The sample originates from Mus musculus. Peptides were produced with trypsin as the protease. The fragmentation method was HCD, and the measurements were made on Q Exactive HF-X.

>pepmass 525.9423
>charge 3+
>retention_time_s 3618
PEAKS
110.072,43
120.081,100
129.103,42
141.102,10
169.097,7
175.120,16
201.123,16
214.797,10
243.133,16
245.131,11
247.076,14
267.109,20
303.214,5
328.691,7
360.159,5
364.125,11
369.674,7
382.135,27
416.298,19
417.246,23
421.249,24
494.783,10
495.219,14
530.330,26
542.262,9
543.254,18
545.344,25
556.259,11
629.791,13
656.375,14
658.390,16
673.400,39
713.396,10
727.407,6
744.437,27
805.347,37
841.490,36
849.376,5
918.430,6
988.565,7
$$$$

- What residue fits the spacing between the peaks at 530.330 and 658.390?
  That is a gap of 128.060, so it matches glutamine (Q) (residue mass 128.059).

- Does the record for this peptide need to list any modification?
  No, there is none to report.

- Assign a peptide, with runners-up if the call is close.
  REQEFDLQLLER - very strong, 99%

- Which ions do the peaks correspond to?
    120.081 imm(F)
  805.347 b6
  530.330 y4
  417.246 y3
  543.254 b4
  658.390 y5
  175.120 y1
  918.430 b7
Likely also present: HEDLKDMLEFPAQELRK (4+, m/z 525.52): b2 267.109, y2 303.214, b3 382.135, y3 416.298, b4 495.219, y4 545.344, y5 673.400, y6 744.437, y7 841.490, y8 988.565